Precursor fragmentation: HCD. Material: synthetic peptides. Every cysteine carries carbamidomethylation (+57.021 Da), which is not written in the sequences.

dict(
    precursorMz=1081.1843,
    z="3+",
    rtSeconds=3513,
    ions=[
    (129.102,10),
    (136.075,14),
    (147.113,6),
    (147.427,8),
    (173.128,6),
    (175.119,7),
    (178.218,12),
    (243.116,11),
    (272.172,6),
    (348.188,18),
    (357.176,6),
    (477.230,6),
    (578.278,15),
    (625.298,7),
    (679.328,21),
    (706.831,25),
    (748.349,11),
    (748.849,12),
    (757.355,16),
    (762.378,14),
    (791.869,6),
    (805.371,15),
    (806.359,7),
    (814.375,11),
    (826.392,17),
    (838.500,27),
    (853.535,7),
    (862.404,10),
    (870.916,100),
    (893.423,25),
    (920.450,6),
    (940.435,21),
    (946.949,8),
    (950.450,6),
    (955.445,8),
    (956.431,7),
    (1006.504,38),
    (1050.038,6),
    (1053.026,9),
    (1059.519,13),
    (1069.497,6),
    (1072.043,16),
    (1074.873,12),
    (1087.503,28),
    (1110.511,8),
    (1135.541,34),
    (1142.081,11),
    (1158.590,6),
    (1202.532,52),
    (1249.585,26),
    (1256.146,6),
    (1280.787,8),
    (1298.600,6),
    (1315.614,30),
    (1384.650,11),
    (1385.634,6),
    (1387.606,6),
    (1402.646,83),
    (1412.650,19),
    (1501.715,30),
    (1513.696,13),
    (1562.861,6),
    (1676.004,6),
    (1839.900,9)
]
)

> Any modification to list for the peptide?
The answer is no.

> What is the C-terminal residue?
That is lysine (K).

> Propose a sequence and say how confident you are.
DLYRDVMLENYTNLVSLDFNFTTESNK
Confidence in the match: 99%

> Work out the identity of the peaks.
870.916 [b14²⁺], 1402.646 [y12], 1202.532 [y10], 1006.504 [b8], 1135.541 [b9], 1315.614 [y11], 1501.715 [y13], 1087.503 [y9], 1249.585 [b10], 893.423 [b7], 706.831 [b11²⁺], 940.435 [y8], 679.328 [y6], 1412.650 [b11], 348.188 [y3], 826.392 [y7], 757.355 [b12²⁺], 805.371 [b13-H2O²⁺], 578.278 [y5], 762.378 [b6], 136.075 [imm(Y)], 1513.696 [b12], 748.849 [b12-H2O²⁺ 13C], 814.375 [b13²⁺], 748.349 [b12-H2O²⁺], 1384.650 [a11], 862.404 [b14-NH3²⁺], 129.102 [y1-H2O], 1839.900 [b15], 955.445 [b16-NH3²⁺], 625.298 [b10²⁺], 1069.497 [y9-H2O], 920.450 [b15²⁺], 477.230 [y4], 357.176 [internal LEN], 147.113 [y1], 1298.600 [y11-NH3]

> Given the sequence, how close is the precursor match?
m/z calculated: 1081.1834. Resulting error: +0.8 ppm.

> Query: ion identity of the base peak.
Peak m/z 870.916 -> b14²⁺: the first 14 residues (DLYRDVMLENYTNL), charge 2+.

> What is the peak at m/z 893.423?
The ion observed at m/z 893.423 is b7. It represents the first 7 residues (DLYRDVM), charge 1+.

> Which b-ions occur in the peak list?
b6, b7, b8, b9, b10, b11, b12, b13, b14 and b15.